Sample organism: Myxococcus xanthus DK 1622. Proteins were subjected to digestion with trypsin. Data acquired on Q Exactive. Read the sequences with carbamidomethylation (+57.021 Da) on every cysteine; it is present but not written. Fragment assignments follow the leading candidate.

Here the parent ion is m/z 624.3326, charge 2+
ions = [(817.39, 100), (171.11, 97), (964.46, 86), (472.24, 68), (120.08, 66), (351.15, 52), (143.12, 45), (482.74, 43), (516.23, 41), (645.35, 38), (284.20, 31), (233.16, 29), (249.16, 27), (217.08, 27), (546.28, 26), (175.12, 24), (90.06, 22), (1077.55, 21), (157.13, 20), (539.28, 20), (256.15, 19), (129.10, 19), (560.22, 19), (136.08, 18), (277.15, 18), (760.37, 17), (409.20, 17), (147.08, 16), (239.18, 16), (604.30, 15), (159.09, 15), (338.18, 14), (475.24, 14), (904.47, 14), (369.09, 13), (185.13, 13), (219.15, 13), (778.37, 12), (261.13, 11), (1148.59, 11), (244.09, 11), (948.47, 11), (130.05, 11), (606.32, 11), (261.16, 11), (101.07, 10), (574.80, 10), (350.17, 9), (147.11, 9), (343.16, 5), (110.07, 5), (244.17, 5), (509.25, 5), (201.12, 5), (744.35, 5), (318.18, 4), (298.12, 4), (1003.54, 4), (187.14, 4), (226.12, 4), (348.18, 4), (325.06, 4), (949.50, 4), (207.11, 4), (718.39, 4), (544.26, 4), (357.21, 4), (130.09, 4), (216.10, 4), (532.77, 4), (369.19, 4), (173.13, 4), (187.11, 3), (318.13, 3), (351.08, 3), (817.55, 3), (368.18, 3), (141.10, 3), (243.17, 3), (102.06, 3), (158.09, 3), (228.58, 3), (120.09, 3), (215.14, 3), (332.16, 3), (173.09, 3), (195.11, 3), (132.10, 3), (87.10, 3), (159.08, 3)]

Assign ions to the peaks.
175.12: y1+ +R | 338.18: y2+ +Y | 475.24: y3+ +H | 546.28: y4+ +A | 645.35: y5+ +V | 760.37: y6+ +D | 817.39: y7+ +G | 409.20: y7++ | 964.46: y8+ +F | 482.74: y8++ | 1077.55: y9+ +L | 539.28: y9++ | 1148.59: y10+ +A | 574.80: y10++ | 171.11: b2+ +VA | 284.20: b3+ +L | 158.09: y1-NH3+ | 143.12: a2+ | 157.13: int AL-CO | 185.13: int AL | 233.16: int LF-CO | 261.16: int LF | 318.18: int LFG | 343.16: int GDVA | 110.07: immonium H | 120.08: immonium F | 136.08: immonium Y

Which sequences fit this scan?
#1 VALFGDVAHYR: 0.99